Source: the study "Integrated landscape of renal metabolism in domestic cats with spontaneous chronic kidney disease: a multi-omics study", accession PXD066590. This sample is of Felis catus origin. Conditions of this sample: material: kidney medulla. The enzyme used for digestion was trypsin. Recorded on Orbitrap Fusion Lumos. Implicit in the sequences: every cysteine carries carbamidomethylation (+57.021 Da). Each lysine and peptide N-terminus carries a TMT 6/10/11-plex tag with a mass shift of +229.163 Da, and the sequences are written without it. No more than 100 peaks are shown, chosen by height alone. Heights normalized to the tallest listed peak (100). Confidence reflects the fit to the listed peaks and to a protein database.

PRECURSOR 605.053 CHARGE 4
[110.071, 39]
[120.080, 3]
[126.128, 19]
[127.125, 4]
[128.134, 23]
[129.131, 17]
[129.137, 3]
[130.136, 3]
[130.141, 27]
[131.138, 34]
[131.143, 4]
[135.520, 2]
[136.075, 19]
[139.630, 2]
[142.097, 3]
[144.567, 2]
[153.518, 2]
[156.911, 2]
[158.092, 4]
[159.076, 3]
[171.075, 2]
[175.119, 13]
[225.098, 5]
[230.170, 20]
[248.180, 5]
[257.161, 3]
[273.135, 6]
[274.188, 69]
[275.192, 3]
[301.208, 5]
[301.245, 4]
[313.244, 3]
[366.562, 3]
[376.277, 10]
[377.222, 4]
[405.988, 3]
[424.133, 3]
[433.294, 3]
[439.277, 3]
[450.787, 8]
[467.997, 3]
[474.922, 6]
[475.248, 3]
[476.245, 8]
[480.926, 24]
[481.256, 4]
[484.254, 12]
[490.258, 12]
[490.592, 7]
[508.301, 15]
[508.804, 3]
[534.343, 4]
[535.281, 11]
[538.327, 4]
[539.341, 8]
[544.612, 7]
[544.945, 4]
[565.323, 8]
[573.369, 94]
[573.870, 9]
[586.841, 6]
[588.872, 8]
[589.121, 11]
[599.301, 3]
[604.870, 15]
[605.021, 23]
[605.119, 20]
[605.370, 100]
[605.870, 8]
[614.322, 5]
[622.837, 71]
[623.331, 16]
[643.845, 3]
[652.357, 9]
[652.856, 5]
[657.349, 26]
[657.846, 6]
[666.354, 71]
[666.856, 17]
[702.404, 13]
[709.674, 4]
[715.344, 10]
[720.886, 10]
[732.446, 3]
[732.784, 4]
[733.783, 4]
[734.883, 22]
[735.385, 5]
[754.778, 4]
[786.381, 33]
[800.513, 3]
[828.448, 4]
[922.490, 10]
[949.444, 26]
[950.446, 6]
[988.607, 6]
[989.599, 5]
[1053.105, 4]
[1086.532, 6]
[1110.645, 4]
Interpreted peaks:
* 175.119 = y1
* 274.188 = y2
* 476.245 = y4
* 786.381 = y6
* 949.444 = y7
* 450.787 = b5²⁺
* 508.301 = b6²⁺
* 565.323 = b7²⁺
* 622.837 = b8²⁺
* 666.354 = b9²⁺
* 734.883 = b10²⁺
* 490.258 = b10³⁺
* 544.612 = b11³⁺
* 715.344 = b15³⁺
* 158.092 = y1-NH3
* 257.161 = y2-NH3
* 614.322 = b8-NH3²⁺
* 657.349 = b9-H2O²⁺
* 225.098 = internal SH
* 110.071 = immonium H
* 120.080 = immonium F
* 136.075 = immonium Y
* 230.170 = tag ion
* 126.128 = tag reporter
* 127.125 = tag reporter
* 128.134 = tag reporter
* 129.131 = tag reporter
* 129.137 = tag reporter
* 130.136 = tag reporter
* 130.141 = tag reporter
* 131.138 = tag reporter
* 131.143 = tag reporter
* 275.192 = y2 iso1
* 490.592 = b10³⁺ iso1
* 508.804 = b6²⁺ iso1
* 544.945 = b11³⁺ iso1
* 657.846 = b9-H2O²⁺ iso1
* 666.856 = b9²⁺ iso1
* 735.385 = b10²⁺ iso1
* 950.446 = y7 iso1
Best hit: GAGQKDNDSHYYFSDVR
Est. probability: 0.99
Modifications: only the fixed ones
Calculated mass: 2416.1813 Da
Explained intensity: 55%
Protein's organism: Felis catus
Residues whose order the peaks leave open: G1-K5, Y12-F13, S14-D15